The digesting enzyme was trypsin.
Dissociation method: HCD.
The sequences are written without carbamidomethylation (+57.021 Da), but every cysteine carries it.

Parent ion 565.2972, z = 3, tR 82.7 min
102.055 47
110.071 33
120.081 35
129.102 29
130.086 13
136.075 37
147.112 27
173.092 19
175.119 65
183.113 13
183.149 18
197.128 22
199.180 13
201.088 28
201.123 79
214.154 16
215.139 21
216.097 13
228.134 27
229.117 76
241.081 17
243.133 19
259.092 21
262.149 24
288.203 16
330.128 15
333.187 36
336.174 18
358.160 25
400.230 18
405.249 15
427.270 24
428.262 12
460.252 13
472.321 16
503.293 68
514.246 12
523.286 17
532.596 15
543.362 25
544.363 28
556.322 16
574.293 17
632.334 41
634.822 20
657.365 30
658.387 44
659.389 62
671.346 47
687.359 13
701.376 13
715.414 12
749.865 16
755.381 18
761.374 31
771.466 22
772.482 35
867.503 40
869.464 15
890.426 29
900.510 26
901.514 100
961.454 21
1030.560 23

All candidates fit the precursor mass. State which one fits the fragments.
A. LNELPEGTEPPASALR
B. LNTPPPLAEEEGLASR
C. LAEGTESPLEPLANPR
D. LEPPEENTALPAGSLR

Select B (LNTPPPLAEEEGLASR).

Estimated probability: 99%
Fragment ions: 175.119 (y1), 262.149 (y2), 333.187 (y3), 503.293 (y5), 632.334 (y6), 761.374 (y7), 890.426 (y8), 961.454 (y9), 634.822 (y12 2+), 228.134 (b2), 523.286 (b5), 428.262 (y4-H2O), 715.414 (b7-H2O), 330.128 (int. AEE), 405.249 (int. PPPL), 102.055 (imm. E)
Further peaks fit a co-eluting peptide: VEEIDAAILR [z=2] - 229.117 (b2), 288.203 (y2), 358.160 (b3), 472.321 (y4), 543.362 (y5), 658.387 (y6), 771.466 (y7), 900.510 (y8)